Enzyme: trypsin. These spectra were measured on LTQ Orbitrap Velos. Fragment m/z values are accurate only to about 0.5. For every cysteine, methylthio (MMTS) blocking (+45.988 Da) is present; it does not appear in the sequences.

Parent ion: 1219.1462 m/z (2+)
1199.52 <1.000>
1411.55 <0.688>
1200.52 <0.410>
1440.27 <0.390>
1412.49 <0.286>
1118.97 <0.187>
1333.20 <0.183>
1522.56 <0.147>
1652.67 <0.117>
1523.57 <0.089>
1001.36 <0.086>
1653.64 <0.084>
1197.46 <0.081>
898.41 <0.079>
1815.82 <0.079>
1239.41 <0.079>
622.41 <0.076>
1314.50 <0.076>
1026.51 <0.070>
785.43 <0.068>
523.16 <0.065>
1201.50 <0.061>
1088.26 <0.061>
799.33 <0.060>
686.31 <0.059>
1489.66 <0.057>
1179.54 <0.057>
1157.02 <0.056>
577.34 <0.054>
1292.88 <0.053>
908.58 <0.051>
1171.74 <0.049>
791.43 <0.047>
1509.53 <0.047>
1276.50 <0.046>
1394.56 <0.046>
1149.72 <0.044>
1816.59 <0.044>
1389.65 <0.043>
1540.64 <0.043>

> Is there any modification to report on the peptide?
No modifications to list.

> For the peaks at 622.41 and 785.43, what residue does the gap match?
Taking the difference yields 163.02, in agreement with tyrosine (Y), residue mass 163.06.

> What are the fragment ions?
y6 at 791.43, y8 at 1001.36, y10 at 1199.52, y11 at 1314.50, y12 at 1411.55, y14 at 1652.67, y15 at 1815.82, y15 2+ at 908.58, y18 2+ at 1088.26, b4 at 523.16, b5 at 622.41, b6 at 785.43, b7 at 898.41, b8 at 1026.51, y12-NH3 at 1394.56, y13-NH3 at 1522.56, y10 isotope at 1200.52, y12 isotope at 1412.49, y13-NH3 isotope at 1523.57, y14 isotope at 1653.64

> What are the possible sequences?
YVFLVYLQPDPTPIKFDEPR (99%)

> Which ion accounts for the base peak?
The ion observed at m/z 1199.52 is y10. It represents the last 10 residues (PTPIKFDEPR), charge 1+.